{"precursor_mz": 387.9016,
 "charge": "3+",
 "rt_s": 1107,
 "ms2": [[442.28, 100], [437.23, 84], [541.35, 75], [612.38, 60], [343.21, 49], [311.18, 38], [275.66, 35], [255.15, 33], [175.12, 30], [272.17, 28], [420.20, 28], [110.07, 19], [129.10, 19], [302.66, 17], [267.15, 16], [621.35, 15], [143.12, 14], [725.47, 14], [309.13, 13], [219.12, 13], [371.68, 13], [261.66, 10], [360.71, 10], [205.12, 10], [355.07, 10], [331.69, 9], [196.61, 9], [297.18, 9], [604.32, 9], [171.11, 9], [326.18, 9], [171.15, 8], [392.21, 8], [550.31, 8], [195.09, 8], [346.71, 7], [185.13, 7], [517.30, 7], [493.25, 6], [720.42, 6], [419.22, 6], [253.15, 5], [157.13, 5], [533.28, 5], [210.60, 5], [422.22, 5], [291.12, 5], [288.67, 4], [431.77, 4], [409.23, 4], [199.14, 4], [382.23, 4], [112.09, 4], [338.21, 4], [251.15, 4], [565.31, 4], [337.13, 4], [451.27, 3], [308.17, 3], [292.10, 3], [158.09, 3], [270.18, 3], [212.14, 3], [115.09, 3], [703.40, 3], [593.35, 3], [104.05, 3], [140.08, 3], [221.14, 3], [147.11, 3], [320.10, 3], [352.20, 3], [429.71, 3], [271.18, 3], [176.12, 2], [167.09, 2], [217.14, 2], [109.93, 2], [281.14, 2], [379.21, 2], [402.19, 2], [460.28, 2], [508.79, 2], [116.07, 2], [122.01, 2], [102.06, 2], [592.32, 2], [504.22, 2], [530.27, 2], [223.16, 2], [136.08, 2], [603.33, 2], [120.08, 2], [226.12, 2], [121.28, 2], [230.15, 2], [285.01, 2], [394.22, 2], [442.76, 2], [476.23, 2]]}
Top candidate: KNGHLAVVAPR
Confidence in the match: confident, 99%
Lower-ranked matches: none found
Elemental formula: C51H88N18O13
Monoisotopic mass: 1160.6778 Da
Share of listed intensity explained: 81%
Cleavages seen: 10 of 10
Protein: Unconventional myosin-Ic (MYO1C, O00159)
Residues: 1049-1059
Species: Homo sapiens
Assignments: {"y4": 442.28, "b4": 437.23, "y5": 541.35, "y6": 612.38, "y3": 343.21, "b6 2+": 311.18, "b5 2+": 275.66, "y2-NH3": 255.15, "y1": 175.12, "y2": 272.17, "b4-NH3": 420.20, "imm. H": 110.07, "b6-NH3 2+": 302.66, "b5-NH3 2+": 267.15, "b6": 621.35, "internal AV-CO": 143.12, "y7": 725.47, "internal NGH": 309.13, "b4 2+": 219.12, "b7 2+": 360.71, "b6-NH3": 604.32, "internal AV": 171.11, "y3-NH3": 326.18, "internal VV-CO": 171.15, "b5": 550.31, "internal GH": 195.09, "internal LA": 185.13, "y10 2+": 517.30, "b7": 720.42, "b4-H2O": 419.22, "internal LA-CO": 157.13, "b5-NH3": 533.28, "b4-NH3 2+": 210.60, "internal NGHL": 422.22, "y8 2+": 431.77, "a4": 409.23, "internal VV": 199.14, "precursor-NH3 3+": 382.23, "imm. R-NH3": 112.09, "internal HL": 251.15, "internal GHL": 308.17, "y1-NH3": 158.09, "internal AVV": 270.18, "b7-NH3": 703.40, "a6": 593.35, "b7-NH3 2+": 352.20, "y5 2+": 271.18, "internal GH-CO": 167.09, "internal GHLA": 379.21, "y9 2+": 460.28, "y10-NH3 2+": 508.79, "internal HL-CO": 223.16, "b6-H2O": 603.33, "b2-NH3": 226.12}

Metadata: Sample species: Homo sapiens. Ions fragmented via HCD.